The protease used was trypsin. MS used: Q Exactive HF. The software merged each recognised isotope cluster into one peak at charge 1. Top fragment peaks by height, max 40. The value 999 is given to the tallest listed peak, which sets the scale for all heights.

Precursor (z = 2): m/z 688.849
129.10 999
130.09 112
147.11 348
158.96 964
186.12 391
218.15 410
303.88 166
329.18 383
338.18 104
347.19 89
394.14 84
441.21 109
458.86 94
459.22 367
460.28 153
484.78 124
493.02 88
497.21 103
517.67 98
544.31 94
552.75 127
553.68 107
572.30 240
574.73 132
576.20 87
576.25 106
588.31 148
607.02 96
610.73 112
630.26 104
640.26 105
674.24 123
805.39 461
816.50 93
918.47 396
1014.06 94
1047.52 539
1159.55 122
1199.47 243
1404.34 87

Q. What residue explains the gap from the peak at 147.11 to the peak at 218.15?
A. Spacing 71.04 -> alanine (A), residue mass 71.04.

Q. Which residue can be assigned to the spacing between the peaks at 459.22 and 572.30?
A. The step is 113.08; leucine or isoleucine (L/I) has residue mass 113.08 and matches it.

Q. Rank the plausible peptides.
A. SGGKELSEELEAK
Estimated probability: 0.99

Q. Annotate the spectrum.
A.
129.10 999 y(1)-H2O+
130.09 112 y(1)-NH3+
147.11 348 y(1)+
158.96 964 unknown
186.12 391 GK internal
218.15 410 y(2)+
303.88 166 unknown
329.18 383 y(3)-H2O+
338.18 104 unknown
347.19 89 y(3)+
394.14 84 unknown
441.21 109 b(5)-H2O+
458.86 94 unknown
459.22 367 b(5)+
460.28 153 y(4)+
484.78 124 unknown
493.02 88 unknown
497.21 103 unknown
517.67 98 unknown
544.31 94 a(6)+
552.75 127 unknown
553.68 107 unknown
572.30 240 b(6)+
574.73 132 unknown
576.20 87 unknown
576.25 106 unknown
588.31 148 y(10)++
607.02 96 unknown
610.73 112 unknown
630.26 104 unknown
640.26 105 unknown
674.24 123 unknown
805.39 461 y(7)+
816.50 93 unknown
918.47 396 y(8)+
1014.06 94 unknown
1047.52 539 y(9)+
1159.55 122 b(11)+
1199.47 243 unknown
1404.34 87 unknown

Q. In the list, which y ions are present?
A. y1, y2, y3, y4, y7, y8, y9 and y10.

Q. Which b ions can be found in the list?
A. b5, b6 and b11.

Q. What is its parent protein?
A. Putative FeS assembly ATPase SufC (sufC, A0A060HL39), residues 235 to 247.